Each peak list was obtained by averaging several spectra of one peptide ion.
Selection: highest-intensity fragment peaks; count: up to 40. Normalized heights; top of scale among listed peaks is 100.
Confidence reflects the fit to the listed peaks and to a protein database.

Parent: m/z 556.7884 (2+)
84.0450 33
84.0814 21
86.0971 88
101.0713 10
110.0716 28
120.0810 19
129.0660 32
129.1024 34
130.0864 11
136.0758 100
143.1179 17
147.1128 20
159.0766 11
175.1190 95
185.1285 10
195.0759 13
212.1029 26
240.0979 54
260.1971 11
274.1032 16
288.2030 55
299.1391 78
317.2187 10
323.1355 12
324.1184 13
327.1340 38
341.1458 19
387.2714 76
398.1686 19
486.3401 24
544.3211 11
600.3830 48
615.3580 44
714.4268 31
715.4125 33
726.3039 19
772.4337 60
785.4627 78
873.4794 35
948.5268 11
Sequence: Q(-17.03)QTGDNVVIR, probability 0.99
Elemental formula: C46H77N15O17
Calculated monoisotopic mass: 1111.5622 Da
Explained intensity: 55%
Protein's organism: Escherichia coli
Fragment matches: {"a1": 84.0450, "immonium L/I": 86.0971, "immonium Q": 101.0713, "int(TG)": 159.0766, "y1": 175.1190, "a2": 212.1029, "b2": 240.0979, "int(TGD)": 274.1032, "y2": 288.2030, "b3-H2O": 323.1355, "b3-NH3": 324.1184, "b3": 341.1458, "y3": 387.2714, "b4": 398.1686, "y4": 486.3401, "y5": 600.3830, "y6": 715.4125, "b7": 726.3039, "y7": 772.4337, "y8": 873.4794}

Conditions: The material is from Escherichia coli. Method used for fragmentation: HCD.